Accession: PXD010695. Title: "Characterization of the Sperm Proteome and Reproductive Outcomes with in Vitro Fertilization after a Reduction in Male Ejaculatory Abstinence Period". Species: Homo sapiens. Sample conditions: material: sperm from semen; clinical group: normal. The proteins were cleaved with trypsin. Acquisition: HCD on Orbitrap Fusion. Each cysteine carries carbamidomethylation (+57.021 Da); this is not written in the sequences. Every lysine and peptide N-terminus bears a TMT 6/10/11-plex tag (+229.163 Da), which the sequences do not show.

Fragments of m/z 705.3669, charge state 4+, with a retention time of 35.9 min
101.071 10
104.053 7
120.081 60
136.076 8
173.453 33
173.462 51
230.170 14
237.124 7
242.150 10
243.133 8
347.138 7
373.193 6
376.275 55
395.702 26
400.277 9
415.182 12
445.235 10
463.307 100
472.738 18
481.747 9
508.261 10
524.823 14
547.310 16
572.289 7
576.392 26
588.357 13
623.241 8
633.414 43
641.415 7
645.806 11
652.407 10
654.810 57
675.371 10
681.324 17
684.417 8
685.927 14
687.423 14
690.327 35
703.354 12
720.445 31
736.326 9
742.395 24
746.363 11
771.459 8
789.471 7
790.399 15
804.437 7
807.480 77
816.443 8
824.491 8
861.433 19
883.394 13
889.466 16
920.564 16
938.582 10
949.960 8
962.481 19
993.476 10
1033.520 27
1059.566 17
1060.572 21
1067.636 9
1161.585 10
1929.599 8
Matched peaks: {"y1": 376.275, "y2": 463.307, "y3": 576.392, "y4": 633.414, "y5": 720.445, "y6": 807.480, "y7": 920.564, "y8": 1067.636, "b2": 400.277, "b3": 547.310, "b4": 675.371, "b5": 790.399, "b6": 861.433, "b7": 962.481, "b8": 1033.520, "b9": 1161.585, "y6-18": 789.471, "int. LQ": 242.150, "int. AM[Oxidation]Q": 347.138, "int. MLQ": 373.193, "imm. Q": 101.071, "imm. M": 104.053, "imm. F": 120.081, "cleaved tag": 230.170}
Top hit: VAM[Oxidation]QDATAQM[Oxidation]AMLQFISSGLSK, probability 0.98
Modifications: oxidation on M3 and oxidation on M10 | Calculated monoisotopic mass: 2817.4481 Da | Precursor error: -3.4 ppm | Bonds covered: 16 of 21 | Neutral mass: 2817.438 Da